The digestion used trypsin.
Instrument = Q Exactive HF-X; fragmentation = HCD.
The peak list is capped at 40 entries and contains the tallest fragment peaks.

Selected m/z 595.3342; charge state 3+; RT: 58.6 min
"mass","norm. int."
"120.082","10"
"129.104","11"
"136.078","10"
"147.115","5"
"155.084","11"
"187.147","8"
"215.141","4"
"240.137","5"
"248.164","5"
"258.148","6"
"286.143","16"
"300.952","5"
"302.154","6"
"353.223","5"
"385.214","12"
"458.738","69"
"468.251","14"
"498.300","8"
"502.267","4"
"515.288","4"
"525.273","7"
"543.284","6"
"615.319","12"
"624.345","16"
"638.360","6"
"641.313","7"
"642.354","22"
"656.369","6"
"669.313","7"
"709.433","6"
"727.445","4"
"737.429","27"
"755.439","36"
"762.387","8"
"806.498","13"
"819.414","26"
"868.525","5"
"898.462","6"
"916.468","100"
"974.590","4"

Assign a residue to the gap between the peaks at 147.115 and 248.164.
With a residue mass of 101.048, threonine (T) matches the gap of 101.049.

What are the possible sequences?
EKDGIVIIPGFFGYTK
Assignment confidence: almost certain, 99%

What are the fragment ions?
147.115 (y1), 248.164 (y2), 468.251 (y4), 615.319 (y5), 762.387 (y6), 819.414 (y7), 916.468 (y8), 458.738 (y8++), 258.148 (b2), 543.284 (b5), 642.354 (b6), 755.439 (b7), 868.525 (b8), 129.104 (y1-H2O), 898.462 (y8-H2O), 240.137 (b2-H2O), 525.273 (b5-H2O), 624.345 (b6-H2O), 737.429 (b7-H2O), 515.288 (a5), 727.445 (a7), 155.084 (internal PG), 286.143 (internal DGI), 302.154 (internal PGF), 385.214 (internal DGIV), 669.313 (internal PGFFGY), 120.082 (F immonium), 136.078 (Y immonium)

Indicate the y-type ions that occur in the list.
y1, y2, y4, y5, y6, y7 and y8.